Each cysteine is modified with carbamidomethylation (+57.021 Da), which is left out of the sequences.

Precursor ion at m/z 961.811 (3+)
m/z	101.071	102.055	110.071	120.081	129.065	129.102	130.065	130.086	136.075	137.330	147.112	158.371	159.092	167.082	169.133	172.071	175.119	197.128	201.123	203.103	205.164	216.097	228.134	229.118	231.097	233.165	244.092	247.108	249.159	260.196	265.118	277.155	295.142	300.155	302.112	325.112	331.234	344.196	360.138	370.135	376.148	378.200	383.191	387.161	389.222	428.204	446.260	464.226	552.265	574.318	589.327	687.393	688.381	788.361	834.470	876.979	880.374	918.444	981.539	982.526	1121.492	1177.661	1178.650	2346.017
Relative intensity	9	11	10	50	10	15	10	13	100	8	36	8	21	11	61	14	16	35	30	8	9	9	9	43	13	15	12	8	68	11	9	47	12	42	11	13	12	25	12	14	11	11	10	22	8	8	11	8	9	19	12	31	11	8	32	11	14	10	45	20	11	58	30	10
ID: IYTEEGNWDLVGNNTPVFFIQDAIK
Posterior probability: 90%
Other candidates: none close
Theoretical neutral mass: 2882.4127 Da
Share of listed intensity explained: 76%
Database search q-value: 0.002
Stretches of unproven order: I1-Y2, E4-T15, P16-V17
Marked peaks: 101.071 (imm Q); 102.055 (imm E); 120.081 (imm F); 129.102 (y1-H2O); 130.086 (y1-NH3); 136.075 (imm Y); 147.112 (y1); 159.092 (imm W); 169.133 (int PV-CO); 172.071 (int GN); 197.128 (int PV); 201.123 (int DL-CO); 203.103 (int TE-CO); 216.097 (int NT); 229.118 (int DL); 231.097 (int TE); 244.092 (int QD); 247.108 (int YT-H2O); 249.159 (a2); 260.196 (y2); 265.118 (int YT); 277.155 (b2); 295.142 (int FF); 300.155 (int DAI); 302.112 (int WD); 331.234 (y3); 344.196 (int PVF); 360.138 (int TEE); 378.200 (b3); 387.161 (int GNNT); 446.260 (y4); 574.318 (y5); 589.327 (y10++); 687.393 (y6); 834.470 (y7); 981.539 (y8); 1177.661 (y10)

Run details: For digestion, trypsin was used. Data were collected with HCD fragmentation on Q Exactive.